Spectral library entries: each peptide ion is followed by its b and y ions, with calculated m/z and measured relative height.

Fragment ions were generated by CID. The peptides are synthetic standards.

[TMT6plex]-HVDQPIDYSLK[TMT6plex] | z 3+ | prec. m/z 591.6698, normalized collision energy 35
355.195: 9% (b_4++)
367.229: 2% (b_1)
370.231: 3% (y_4++)
376.276: 71% (y_1)
403.722: 18% (b_5++)
460.264: 28% (b_6++)
466.298: 2% (b_2)
489.360: 42% (y_2)
517.777: 100% (b_7++)
532.813: 26% (y_7++)
576.392: 40% (y_3)
581.324: 6% (b_3)
599.309: 16% (b_8++)
642.825: 34% (b_9++)
699.367: 11% (b_10++)
709.383: 32% (b_4)
739.455: 20% (y_4)
854.482: 33% (y_5)
919.520: 4% (b_6)
967.566: 2% (y_6)
1034.547: 5% (b_7)
1064.619: 1% (y_7)

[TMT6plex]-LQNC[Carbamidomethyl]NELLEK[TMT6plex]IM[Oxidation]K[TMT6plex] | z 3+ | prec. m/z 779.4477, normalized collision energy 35
850.974: 100% (b_10++)
907.516: 33% (b_11++)
988.472: 33% (b_6)
997.544: 33% (y_12++)

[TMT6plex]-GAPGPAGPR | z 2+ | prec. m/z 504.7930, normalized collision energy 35
175.119: 17% (y_1)
200.619: 6% (y_4++)
249.145: 3% (y_5++)
272.172: 5% (y_2)
277.656: 1% (y_6++)
287.192: 30% (b_1)
326.182: 6% (y_7++)
329.193: 9% (y_3)
358.229: 85% (b_2)
361.701: 3% (y_8++)
400.230: 5% (y_4)
455.282: 15% (b_3)
497.283: 16% (y_5)
512.303: 25% (b_4)
554.305: 8% (y_6)
609.356: 5% (b_5)
651.357: 100% (y_7)
680.393: 68% (b_6)
722.394: 15% (y_8)
737.414: 64% (b_7)
834.467: 12% (b_8)

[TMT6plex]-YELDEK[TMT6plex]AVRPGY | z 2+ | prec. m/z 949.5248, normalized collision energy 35
336.155: 3% (y_3)
393.234: 10% (b_1)
492.257: 9% (y_4)
510.314: 10% (y_7++)
522.276: 26% (b_2)
574.835: 49% (y_8++)
591.325: 6% (y_5)
618.847: 4% (b_6++)
632.348: 3% (y_9++)
635.360: 11% (b_3)
654.366: 13% (b_7++)
662.362: 8% (y_6)
703.900: 12% (b_8++)
750.387: 100% (b_4)
753.412: 10% (y_11++)
830.477: 1% (b_10++)
879.430: 23% (b_5)
1019.620: 19% (y_7)
1148.662: 49% (y_8)
1236.688: 4% (b_6)
1263.689: 6% (y_9)
1307.725: 5% (b_7)
1376.774: 6% (y_10)
1406.793: 8% (b_8)
1505.816: 3% (y_11)

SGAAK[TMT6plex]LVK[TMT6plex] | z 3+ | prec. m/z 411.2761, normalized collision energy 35
145.061: 1% (b_2)
216.098: 5% (b_3)
287.135: 8% (b_4)
294.718: 3% (y_3++)
322.700: 62% (b_5++)
376.276: 100% (y_1)
379.242: 77% (b_6++)
428.776: 74% (b_7++)
473.347: 26% (y_4++)
475.344: 80% (y_2)
508.865: 15% (y_5++)
544.384: 2% (y_6++)
572.895: 3% (y_7++)
588.428: 35% (y_3)
644.393: 8% (b_5)
757.477: 1% (b_6)

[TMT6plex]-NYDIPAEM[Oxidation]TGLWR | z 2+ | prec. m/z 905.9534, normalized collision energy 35
344.213: 6% (b_1)
622.303: 100% (b_3)
735.387: 35% (b_4)
779.387: 6% (y_6)
1032.520: 12% (b_7)
1076.519: 24% (y_9)
1189.603: 41% (y_10)

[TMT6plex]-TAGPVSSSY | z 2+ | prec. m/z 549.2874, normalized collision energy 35
182.081: 26% (y_1)
269.113: 31% (y_2)
331.218: 5% (b_1)
356.145: 15% (y_3)
402.255: 21% (b_2)
443.177: 38% (y_4)
459.276: 100% (b_3)
556.329: 3% (b_4)
639.298: 5% (y_6)
655.398: 54% (b_5)
696.320: 8% (y_7)
742.430: 28% (b_6)
767.357: 5% (y_8)
829.462: 31% (b_7)
916.494: 38% (b_8)

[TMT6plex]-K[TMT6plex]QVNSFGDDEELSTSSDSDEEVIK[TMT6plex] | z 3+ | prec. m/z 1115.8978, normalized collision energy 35
359.239: 3% (y_4++)
376.276: 24% (y_1)
464.803: 8% (b_4++)
489.360: 25% (y_2)
508.319: 4% (b_5++)
582.303: 8% (y_8++)
587.428: 8% (b_1)
588.428: 21% (y_3)
610.364: 4% (b_7++)
667.877: 73% (b_8++)
669.335: 4% (y_10++)
715.487: 6% (b_2)
717.471: 20% (y_4)
719.859: 1% (y_11++)
725.391: 65% (b_9++)
789.912: 20% (b_10++)
814.555: 8% (b_3)
819.917: 3% (y_13++)
846.513: 38% (y_5)
854.433: 72% (b_11++)
884.438: 3% (y_14++)
910.975: 85% (b_12++)
928.598: 10% (b_4)
948.960: 3% (y_15++)
954.491: 42% (b_13++)
961.540: 15% (y_6)
1005.015: 20% (b_14++)
1006.473: 6% (y_16++)
1015.630: 10% (b_5)
1048.572: 70% (y_7)
1063.987: 11% (y_17++)
1092.047: 20% (b_16++)
1092.497: 8% (y_18++)
1149.561: 100% (b_17++)
1162.698: 13% (b_6)
1163.599: 28% (y_8)
1166.032: 3% (y_19++)
1193.077: 8% (b_18++)
1209.548: 3% (y_20++)
1219.720: 8% (b_7)
1250.631: 93% (y_9)
1315.111: 20% (b_20++)
1316.103: 8% (y_22++)
1334.747: 13% (b_8)
1337.663: 46% (y_10)
1379.633: 44% (b_21++)
1429.167: 30% (b_22++)
1438.711: 31% (y_11)
1449.774: 11% (b_9)
1485.709: 28% (b_23++)
1525.743: 54% (y_12)
1578.816: 8% (b_10)
1638.827: 18% (y_13)
1707.859: 8% (b_11)
1767.870: 7% (y_14)
1820.943: 11% (b_12)
1896.912: 15% (y_15)
1907.975: 4% (b_13)

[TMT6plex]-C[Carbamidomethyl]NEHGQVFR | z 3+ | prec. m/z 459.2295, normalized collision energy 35
175.119: 8% (y_1)
322.187: 7% (y_2)
372.201: 75% (y_6++)
385.676: 48% (b_4++)
390.201: 4% (b_1)
414.187: 32% (b_5++)
421.256: 15% (y_3)
436.722: 18% (y_7++)
478.216: 26% (b_6++)
493.744: 1% (y_8++)
504.244: 15% (b_2)
527.750: 15% (b_7++)
549.314: 18% (y_4)
601.285: 13% (b_8++)
606.336: 100% (y_5)
633.286: 58% (b_3)
743.395: 10% (y_6)
770.345: 2% (b_4)